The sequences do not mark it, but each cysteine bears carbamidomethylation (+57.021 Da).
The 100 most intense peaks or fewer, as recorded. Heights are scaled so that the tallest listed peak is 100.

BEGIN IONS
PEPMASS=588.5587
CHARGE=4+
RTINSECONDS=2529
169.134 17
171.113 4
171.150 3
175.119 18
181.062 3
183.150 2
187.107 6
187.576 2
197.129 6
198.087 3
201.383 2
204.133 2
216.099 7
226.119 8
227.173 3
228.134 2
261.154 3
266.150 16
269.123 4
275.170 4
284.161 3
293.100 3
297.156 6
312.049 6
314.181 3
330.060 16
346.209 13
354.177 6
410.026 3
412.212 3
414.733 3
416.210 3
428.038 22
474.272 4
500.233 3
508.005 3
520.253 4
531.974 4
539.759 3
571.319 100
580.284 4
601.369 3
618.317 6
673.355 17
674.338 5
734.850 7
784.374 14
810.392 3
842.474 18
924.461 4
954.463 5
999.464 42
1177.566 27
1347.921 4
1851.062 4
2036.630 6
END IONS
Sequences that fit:
- SQTVHFQGNPVSVQGTIPQAGAK	good
Formula: C102H163N31O33
Calculated mass: 2350.2030 Da
Precursor mass error: +1.2 ppm
Intensity explained: 62%
Cleavages seen: 8 of 22
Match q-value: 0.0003
Observed mass: 2350.206 Da
Stretches of unproven order: S1-Q2, T3-V4, H5-N9, P10-Q14, G15-I17, G21-K23
Fragment matches: 169.13 -> internal-PV-CO, 187.11 -> internal-VS, 197.13 -> internal-PV, 198.09 -> b2-H2O, 216.10 -> b2, 226.12 -> internal-PQ, 228.13 -> internal-VQ, 266.15 -> internal-PVS-H2O, 269.12 -> internal-GNP, 275.17 -> y3, 284.16 -> internal-PVS, 297.16 -> internal-PQA, 346.21 -> y4, 354.18 -> internal-PQAG, 416.21 -> b4, 474.27 -> y5, 500.23 -> b9^2+, 539.76 -> b10-H2O^2+, 571.32 -> y6, 810.39 -> b7-H2O, 842.47 -> y9, 999.46 -> b9, 1177.57 -> b11-H2O

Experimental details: Protein digestion was performed with trypsin.